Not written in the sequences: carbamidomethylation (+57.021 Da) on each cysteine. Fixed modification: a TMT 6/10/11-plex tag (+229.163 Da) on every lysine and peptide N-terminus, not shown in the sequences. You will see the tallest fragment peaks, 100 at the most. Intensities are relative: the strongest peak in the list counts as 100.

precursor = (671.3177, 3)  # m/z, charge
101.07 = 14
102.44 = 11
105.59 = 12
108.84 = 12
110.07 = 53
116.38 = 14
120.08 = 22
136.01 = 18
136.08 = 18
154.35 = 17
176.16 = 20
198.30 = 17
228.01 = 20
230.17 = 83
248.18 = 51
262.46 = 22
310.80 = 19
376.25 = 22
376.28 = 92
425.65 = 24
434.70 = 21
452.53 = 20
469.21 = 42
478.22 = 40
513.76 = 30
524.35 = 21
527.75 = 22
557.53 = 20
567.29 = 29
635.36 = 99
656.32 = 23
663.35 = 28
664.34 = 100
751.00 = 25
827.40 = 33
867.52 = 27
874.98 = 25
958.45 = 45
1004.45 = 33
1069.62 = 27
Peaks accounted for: 110.07 immonium H | 136.08 immonium Y | 230.17 tag ion | 434.70 b6²⁺ | 469.21 b7-H2O²⁺ | 478.22 b7²⁺ | 527.75 b8²⁺ | 567.29 y5 | 656.32 b4 | 664.34 y6 | 827.40 y7 | 958.45 y8
Best hit: HSSDPDSVMYPTYGAR - 90%
Modifications: only the fixed ones
Chemical formula: C84[13C]4H131N22[15N]O29S
Calculated mass: 2010.9308 Da
Cleavages seen: 7 of 15
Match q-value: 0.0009
Species: Felis catus
Order not shown by the fragments: H1-D4, P5-D6, T12-R16

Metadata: The analysed material came from Felis catus. Conditions of this sample: material: kidney medulla. The protease here was trypsin. Instrument | Orbitrap Fusion Lumos.